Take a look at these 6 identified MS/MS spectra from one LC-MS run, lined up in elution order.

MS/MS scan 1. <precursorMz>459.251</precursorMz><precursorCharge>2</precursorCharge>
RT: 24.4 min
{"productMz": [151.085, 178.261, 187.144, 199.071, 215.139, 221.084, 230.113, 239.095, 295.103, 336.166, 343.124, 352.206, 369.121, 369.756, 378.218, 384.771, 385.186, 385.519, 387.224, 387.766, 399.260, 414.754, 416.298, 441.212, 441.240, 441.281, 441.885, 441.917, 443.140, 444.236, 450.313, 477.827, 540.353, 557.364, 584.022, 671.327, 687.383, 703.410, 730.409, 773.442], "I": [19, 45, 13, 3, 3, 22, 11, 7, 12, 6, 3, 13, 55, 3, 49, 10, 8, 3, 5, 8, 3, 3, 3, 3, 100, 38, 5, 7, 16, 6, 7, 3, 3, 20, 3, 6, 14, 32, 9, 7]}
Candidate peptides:
1) GSSEPITVK, 0.85
Modifications: none
Backbone bonds with an ion: 2 of 8
Neutral mass: 916.487 Da
Assignments: 557.364 = y5 | 773.442 = y7 | 387.224 = y7++ | 378.218 = y7-H2O++ | 343.124 = b4-H2O

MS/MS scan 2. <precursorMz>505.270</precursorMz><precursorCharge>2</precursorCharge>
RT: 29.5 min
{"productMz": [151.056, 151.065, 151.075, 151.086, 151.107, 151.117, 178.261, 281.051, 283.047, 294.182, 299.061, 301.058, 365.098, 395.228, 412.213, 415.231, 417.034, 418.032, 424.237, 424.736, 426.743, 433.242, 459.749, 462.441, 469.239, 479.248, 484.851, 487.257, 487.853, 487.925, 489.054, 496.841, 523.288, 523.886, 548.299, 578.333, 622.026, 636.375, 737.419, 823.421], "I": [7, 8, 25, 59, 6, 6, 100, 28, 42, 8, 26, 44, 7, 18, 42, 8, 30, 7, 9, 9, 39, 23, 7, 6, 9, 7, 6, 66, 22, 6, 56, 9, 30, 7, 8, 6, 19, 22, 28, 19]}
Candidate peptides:
1) GSQTLQTFK, 0.99
Modifications: none
Backbone bonds with an ion: 6 of 8
Neutral mass: 1008.525 Da
Assignments: 294.182 = y2 | 395.228 = y3 | 523.288 = y4 | 636.375 = y5 | 737.419 = y6 | 433.242 = y7++ | 487.257 = b5 | 424.237 = y7-H2O++ | 469.239 = b5-H2O | 424.736 = y7-H2O++ M+1

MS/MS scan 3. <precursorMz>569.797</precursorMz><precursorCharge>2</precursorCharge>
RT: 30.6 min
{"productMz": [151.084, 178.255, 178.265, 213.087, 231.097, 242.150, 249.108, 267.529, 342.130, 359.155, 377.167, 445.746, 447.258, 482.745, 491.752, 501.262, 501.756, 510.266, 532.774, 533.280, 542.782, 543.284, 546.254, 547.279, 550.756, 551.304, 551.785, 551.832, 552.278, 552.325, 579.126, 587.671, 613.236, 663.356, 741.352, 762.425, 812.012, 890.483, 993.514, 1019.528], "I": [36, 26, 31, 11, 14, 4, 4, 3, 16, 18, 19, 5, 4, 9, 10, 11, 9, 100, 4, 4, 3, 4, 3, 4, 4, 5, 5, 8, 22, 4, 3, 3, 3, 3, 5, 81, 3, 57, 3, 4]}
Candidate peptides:
1) GVLQGHAVQET, 0.99
Modifications: none
Backbone bonds with an ion: 6 of 10
Neutral mass: 1137.579 Da
Assignments: 249.108 = y2 | 377.167 = y3 | 741.352 = y7 | 491.752 = y9++ | 663.356 = b7 | 762.425 = b8 | 890.483 = b9 | 445.746 = b9++ | 1019.528 = b10 | 510.266 = b10++ | 231.097 = y2-H2O | 359.155 = y3-H2O | 482.745 = y9-H2O++ | 532.774 = y10-NH3++ | 501.262 = b10-H2O++ | 501.756 = b10-NH3++ | 242.150 = LQ internal | 533.280 = y10-NH3++ M+1

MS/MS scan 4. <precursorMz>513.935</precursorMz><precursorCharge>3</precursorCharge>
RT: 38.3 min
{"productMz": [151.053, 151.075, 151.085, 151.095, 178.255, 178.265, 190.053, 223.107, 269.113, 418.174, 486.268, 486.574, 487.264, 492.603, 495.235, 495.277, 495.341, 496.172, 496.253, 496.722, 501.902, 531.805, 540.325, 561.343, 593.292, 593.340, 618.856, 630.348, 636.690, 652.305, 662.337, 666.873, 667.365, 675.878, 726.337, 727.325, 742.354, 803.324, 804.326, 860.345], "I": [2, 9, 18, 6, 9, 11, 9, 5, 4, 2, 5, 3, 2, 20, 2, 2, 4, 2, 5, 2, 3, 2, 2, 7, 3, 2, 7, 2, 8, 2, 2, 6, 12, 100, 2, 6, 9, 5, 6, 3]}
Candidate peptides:
1) (ac)-M(ox)NDTVTIRTRKF, 0.90
Modifications: acetylation on the N-terminus and oxidation on M1
Backbone bonds with an ion: 4 of 11
Neutral mass: 1538.783 Da
Assignments: 561.343 = y9++ | 618.856 = y10++ | 675.878 = y11++ | 190.053 = b1 | 495.235 = b8++ | 666.873 = y11-H2O++ | 667.365 = y11-NH3++ | 492.603 = precursor-CH4SO+++

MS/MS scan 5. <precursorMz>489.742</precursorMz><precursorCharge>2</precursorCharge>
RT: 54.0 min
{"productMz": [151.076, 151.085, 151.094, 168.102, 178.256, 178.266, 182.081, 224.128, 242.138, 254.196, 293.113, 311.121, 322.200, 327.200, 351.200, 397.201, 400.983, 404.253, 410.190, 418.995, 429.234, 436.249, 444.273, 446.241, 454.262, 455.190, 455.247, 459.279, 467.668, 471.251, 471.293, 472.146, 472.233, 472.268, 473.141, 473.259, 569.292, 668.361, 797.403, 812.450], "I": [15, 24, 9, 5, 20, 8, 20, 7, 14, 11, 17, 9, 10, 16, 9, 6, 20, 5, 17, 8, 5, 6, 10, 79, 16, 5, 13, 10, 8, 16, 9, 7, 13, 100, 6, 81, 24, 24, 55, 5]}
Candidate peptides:
1) LPDSGVVEY, 0.90
Modifications: none
Backbone bonds with an ion: 3 of 8
Neutral mass: 977.469 Da
Assignments: 182.081 = y1 | 311.121 = y2 | 410.190 = y3 | 569.292 = b6 | 668.361 = b7 | 797.403 = b8 | 293.113 = y2-H2O

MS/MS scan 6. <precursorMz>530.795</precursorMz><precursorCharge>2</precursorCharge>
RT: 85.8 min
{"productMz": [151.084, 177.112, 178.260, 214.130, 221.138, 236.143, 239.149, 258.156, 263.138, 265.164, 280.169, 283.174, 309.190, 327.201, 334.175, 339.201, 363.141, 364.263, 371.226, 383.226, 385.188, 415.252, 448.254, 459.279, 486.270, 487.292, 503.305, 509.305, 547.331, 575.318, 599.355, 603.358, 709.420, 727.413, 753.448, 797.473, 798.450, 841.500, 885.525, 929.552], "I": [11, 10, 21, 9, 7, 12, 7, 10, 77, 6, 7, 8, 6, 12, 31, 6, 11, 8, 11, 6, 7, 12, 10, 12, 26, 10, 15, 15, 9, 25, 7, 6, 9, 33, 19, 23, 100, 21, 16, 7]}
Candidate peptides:
1) FPAGILQAPF, 0.90
Modifications: none
Backbone bonds with an ion: 4 of 9
Neutral mass: 1059.575 Da
Assignments: 263.138 = y2 | 334.175 = y3 | 575.318 = y5 | 486.270 = b5 | 599.355 = b6 | 727.413 = b7 | 798.450 = b8 | 339.201 = PAGI internal

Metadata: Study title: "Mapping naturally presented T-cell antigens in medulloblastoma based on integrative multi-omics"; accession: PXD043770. Taxonomy: Homo sapiens. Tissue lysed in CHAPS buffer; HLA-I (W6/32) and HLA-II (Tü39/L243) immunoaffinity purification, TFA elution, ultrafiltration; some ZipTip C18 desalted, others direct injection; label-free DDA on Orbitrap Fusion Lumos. Sample details: material: brain tumor tissue; clinical group: medulloblastoma; extract: HLA class I immunoprecipitation (W6/32). No enzymatic digestion preceded the measurement of these peptides. The spectra come from Orbitrap Fusion Lumos, and fragmentation was by CID.